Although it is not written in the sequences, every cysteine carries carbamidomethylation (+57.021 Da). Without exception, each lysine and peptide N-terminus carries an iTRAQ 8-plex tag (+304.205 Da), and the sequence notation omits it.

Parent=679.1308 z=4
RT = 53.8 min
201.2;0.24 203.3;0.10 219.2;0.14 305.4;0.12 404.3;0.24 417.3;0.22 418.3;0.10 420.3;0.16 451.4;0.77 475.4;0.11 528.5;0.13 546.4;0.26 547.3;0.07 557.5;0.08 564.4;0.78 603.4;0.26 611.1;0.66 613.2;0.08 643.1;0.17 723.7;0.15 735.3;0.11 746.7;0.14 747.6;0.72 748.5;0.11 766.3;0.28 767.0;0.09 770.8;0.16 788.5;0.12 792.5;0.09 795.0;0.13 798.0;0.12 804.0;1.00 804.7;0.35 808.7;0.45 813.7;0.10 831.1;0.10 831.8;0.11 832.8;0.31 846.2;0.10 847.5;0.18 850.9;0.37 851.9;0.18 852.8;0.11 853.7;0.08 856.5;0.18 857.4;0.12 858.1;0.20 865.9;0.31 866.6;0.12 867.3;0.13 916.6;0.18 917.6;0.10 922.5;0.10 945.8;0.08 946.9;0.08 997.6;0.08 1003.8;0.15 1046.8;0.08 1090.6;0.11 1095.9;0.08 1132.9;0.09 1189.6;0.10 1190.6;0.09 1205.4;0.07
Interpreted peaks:
747.6 b10++
611.1 y7++
546.4 y4
603.4 b3
404.3 b1
417.3 y3
847.5 b5-H2O or b16+++
788.5 y6
866.6 y11-H2O++
475.4 b2
547.3 y4 13C
Possible sequences:
- VAQYVVREEDKIEEIER: 0.99
PTMs: only the fixed ones | Formula: C105[13C]14H197N31[15N]2O38 | Theoretical neutral mass: 2712.4908 Da | Mass error: +1.2 ppm | Matched intensity: 23% | Bonds covered: 7 of 16 | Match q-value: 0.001 | Measured neutral mass: 2712.494 Da

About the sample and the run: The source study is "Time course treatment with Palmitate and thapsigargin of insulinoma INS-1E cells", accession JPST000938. The sample was prepared from Rattus rattus. Experimental condition: material: INS-1E insulinoma cells; strain: INS-1E. Proteins were proteolysed with trypsin. Recorded with CID fragmentation (instrument: LTQ Orbitrap Velos). Fragment masses are of low resolution, good to about 0.5 m/z.